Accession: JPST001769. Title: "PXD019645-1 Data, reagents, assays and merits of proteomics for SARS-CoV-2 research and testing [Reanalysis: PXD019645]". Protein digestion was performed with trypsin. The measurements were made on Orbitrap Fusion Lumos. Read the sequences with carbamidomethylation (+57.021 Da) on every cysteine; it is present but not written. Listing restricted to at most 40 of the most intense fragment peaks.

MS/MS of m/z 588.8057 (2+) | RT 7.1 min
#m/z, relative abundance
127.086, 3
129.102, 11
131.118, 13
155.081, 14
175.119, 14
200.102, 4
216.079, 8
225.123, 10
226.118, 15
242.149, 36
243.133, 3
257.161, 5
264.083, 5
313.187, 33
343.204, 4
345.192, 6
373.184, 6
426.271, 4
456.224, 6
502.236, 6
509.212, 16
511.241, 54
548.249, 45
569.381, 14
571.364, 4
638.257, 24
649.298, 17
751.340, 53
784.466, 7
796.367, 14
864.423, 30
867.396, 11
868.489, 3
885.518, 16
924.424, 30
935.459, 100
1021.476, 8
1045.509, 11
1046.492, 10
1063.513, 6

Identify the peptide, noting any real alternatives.
IQAIIESCSR
Estimated confidence: 99%

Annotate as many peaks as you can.
175.119: y1
200.102: int(QA)
225.123: b2-17
242.149: b2
243.133: int(IE)
313.187: b3
426.271: b4
509.212: y4
638.257: y5
751.340: y6
864.423: y7
935.459: y8
1045.509: y9-18
1046.492: y9-17
1063.513: y9